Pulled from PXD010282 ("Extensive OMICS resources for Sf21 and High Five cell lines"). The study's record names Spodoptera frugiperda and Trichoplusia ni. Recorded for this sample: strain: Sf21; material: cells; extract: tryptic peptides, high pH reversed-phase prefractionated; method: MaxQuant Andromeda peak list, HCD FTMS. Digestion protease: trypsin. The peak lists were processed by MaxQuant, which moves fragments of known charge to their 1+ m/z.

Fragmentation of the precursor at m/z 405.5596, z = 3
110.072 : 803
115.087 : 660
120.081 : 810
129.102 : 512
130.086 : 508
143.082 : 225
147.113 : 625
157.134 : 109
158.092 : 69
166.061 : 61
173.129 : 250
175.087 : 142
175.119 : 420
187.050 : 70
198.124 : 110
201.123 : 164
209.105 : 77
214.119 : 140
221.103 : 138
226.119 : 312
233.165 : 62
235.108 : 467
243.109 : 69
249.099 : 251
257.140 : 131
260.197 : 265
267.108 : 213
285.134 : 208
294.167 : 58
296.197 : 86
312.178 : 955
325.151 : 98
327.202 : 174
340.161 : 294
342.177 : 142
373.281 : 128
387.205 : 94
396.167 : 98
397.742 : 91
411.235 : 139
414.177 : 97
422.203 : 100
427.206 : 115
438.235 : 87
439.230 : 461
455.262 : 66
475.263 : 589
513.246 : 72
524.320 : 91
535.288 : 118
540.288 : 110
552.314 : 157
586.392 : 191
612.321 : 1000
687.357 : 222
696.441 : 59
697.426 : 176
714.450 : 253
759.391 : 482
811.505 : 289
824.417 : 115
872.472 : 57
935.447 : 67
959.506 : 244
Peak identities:
110.072 → imm H
115.087 → a2
120.081 → imm F
143.082 → b2
158.092 → y1-NH3
175.119 → y1
214.119 → int AAA
427.206 → int FHAA
475.263 → y5
612.321 → y6
759.391 → y7
872.472 → y8
959.506 → y9
Assignment: AALSLFHAAASR, 0.99
PTMs: none
Elemental formula: C54H87N17O15
Calculated mass: 1213.6568 Da
Share of listed intensity explained: 36%
Bonds covered: 7 of 11
Precursor neutral mass: 1213.657 Da
Order not fixed by the main ion series: A8-S11